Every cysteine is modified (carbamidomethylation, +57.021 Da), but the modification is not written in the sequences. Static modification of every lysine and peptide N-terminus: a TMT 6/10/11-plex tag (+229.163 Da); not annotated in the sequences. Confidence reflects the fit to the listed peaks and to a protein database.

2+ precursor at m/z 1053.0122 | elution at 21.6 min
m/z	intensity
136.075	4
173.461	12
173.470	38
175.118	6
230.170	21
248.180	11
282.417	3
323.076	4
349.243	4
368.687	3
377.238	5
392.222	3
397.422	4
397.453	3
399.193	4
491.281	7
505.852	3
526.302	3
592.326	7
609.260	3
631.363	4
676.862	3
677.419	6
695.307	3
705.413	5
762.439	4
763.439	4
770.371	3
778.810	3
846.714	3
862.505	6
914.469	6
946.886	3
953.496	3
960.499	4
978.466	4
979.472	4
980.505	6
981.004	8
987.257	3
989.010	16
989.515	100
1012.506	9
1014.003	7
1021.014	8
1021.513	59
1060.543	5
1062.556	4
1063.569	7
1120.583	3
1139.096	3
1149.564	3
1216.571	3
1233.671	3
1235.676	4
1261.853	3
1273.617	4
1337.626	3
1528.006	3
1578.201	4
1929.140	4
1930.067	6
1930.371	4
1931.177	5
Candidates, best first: {"FNTIGVSDGISM[+15.9949]GTTGM[+15.9949]R": "probable, 90%"}
Modified residues: oxidation on M12 and oxidation on M17 | Precursor mass error: -1.6 ppm | From protein: dihydroxy-acid dehydratase (CTHT_0068400, G0SH22) | Position in protein: 114-131 | Protein's organism: Chaetomium thermophilum
Ion assignments:
mz,ion
175.118,y1
377.238,b1
491.281,b2
592.326,b3
705.413,b4
762.439,b5
1063.569,b8
1120.583,b9
1233.671,b10
978.466,y10-CH4SO
349.243,a1
677.419,a4
1021.014,precursor-CH4SO^2+
230.170,cleaved tag
979.472,y10-CH4SO isotope

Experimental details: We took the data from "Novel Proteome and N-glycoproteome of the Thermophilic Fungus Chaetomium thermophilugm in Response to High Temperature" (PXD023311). Derived from Thermochaetoides thermophila. Sample details: strain: CGMCC 3.17990; material: mycelium; medium: CCM medium; time: 3 days growth; temperature: 30, 50 and 55 °C mixed in one TMT set; fraction: 13. enzyme=trypsin. Mass spectrometer Q Exactive Plus, fragmentation HCD.